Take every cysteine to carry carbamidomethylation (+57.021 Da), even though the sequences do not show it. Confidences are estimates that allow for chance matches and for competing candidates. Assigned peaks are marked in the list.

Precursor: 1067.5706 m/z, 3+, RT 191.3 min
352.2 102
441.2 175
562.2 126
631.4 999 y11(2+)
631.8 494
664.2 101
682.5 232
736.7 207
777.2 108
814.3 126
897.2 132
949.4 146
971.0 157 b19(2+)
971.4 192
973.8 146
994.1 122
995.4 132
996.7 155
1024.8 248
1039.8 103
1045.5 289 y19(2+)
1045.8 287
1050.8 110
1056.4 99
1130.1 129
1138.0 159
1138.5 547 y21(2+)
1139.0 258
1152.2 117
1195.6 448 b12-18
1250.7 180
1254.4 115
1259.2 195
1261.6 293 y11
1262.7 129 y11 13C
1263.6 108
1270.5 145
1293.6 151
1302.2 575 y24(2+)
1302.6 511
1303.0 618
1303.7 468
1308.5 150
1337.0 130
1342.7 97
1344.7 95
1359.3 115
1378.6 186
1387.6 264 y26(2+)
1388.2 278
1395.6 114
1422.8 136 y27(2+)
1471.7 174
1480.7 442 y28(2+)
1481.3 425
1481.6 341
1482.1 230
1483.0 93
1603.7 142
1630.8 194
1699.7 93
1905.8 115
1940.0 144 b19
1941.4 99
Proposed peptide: IQDAGLSQISVTNSAINNLPPDVDLVITHR
Match confidence: 0.90
Modified residues: none | Molecular formula: C138H230N40O47 | Calculated mass: 3199.6837 Da | Precursor error: +2.0 ppm | Share of listed intensity explained: 31% | Cleavages seen: 7 of 29 | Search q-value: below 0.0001 | Protein: PTS system mannitol-specific EIICBA component (mtlA, P00550) | Protein positions: 402-431 | Measured neutral mass: 3199.690 Da | Order not fixed by the main ion series: I1-Q2, G5-L6, S7-I9, S10-V11, T12-L19, P20-R30

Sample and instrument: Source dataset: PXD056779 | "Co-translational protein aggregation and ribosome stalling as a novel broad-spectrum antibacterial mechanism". Sample source (organism): Escherichia coli. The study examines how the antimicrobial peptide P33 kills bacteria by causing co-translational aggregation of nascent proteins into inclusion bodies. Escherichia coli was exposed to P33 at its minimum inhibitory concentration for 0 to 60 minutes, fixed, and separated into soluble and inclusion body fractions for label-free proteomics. Sample details: material: cells. Protease: trypsin. Measurements were performed with LTQ Orbitrap Elite as the instrument. Fragment m/z values are accurate only to about 0.5.